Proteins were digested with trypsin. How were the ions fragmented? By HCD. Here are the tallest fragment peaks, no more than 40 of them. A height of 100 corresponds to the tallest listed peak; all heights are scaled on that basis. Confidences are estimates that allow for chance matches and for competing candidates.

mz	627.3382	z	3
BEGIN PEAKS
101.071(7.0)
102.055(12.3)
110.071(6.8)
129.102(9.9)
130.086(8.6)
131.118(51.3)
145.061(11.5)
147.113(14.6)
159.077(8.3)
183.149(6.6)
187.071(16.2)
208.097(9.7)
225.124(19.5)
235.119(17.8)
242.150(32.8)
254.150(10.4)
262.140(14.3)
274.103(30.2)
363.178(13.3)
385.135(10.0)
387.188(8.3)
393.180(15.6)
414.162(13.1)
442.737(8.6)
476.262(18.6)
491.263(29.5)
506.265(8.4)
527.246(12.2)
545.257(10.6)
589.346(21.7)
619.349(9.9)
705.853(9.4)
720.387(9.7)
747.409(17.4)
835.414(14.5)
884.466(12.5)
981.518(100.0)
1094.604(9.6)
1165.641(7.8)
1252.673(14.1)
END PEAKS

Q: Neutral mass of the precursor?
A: 1878.993 Da, i.e. (m/z − 1.00728) × 3.

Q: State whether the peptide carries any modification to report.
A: None to report.

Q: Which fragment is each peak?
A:
mz,ion
147.113,y1 +K
262.140,y2 +D
393.180,y3 +M
506.265,y4 +I
619.349,y5 +L
747.409,y6 +Q
884.466,y7 +H
442.737,y7++
981.518,y8 +P
491.263,y8++
1094.604,y9 +I
1165.641,y10 +A
1252.673,y11 +S
242.150,b2 +IQ
129.102,y1-H2O
130.086,y1-NH3
225.124,b2-NH3
145.061,int(SG)
159.077,int(SA)
187.071,int(GE)
235.119,int(PH)
274.103,int(SGE)
363.178,int(PHQ)
387.188,int(SGEL)
476.262,int(IPHQ)
589.346,int(PHQLI)
720.387,int(PHQLIM)
101.071,imm. Q
102.055,imm. E
110.071,imm. H

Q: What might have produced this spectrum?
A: IQSGELSAIPHQLIMDK [99%]

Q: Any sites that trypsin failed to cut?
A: No missed sites.

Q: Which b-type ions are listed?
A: b2.